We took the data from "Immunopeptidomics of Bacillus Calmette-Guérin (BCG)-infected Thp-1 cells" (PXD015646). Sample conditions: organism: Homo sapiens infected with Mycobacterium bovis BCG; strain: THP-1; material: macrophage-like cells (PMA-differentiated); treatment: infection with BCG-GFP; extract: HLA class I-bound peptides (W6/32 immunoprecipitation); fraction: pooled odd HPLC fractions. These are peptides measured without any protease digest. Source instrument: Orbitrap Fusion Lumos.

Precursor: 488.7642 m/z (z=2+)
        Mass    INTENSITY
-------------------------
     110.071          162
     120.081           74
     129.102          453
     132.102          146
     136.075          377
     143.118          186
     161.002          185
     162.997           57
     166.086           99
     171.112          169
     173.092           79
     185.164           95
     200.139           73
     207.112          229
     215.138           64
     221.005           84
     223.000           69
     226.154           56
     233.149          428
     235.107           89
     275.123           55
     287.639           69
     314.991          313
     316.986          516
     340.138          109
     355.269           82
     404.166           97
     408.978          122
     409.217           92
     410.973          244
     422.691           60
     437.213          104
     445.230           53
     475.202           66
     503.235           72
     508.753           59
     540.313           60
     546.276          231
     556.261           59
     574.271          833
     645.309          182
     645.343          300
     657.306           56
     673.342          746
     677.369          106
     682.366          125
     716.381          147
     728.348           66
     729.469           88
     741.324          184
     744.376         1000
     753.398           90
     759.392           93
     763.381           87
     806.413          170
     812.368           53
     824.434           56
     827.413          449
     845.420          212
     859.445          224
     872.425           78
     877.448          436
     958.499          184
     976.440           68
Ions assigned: y1 (132.102), y2 (233.149), y5 (540.313), y6 (677.369), y7 (806.413), y8 (877.448), b2 (171.112), b4 (437.213), b5 (574.271), b5++ (287.639), b6 (673.342), b7 (744.376), b8 (845.420), y2-H2O (215.138), y8-H2O (859.445), b5-H2O (556.261), b8-H2O (827.413), a2 (143.118), a4 (409.217), a5 (546.276), a6 (645.343), a7 (716.381), int AT (173.092), int HH (275.123), int EHH (404.166), int HHVA (445.230), int AEHH (475.202), int EHHV (503.235), imm(H) (110.071)
Match: VAEHHVATL
Certainty: 0.99
Close rivals: none in contention
PTMs: none
Elemental formula: C43H69N13O13
Error: +0.1 ppm
Explained intensity: 58%
Cleavages seen: 8 of 8
Protein match: Cell division cycle protein 20 homolog (CDC20, Q12834)
Position in protein: 297-305
Precursor neutral mass: 975.514 Da
Order not fixed by the main ion series: none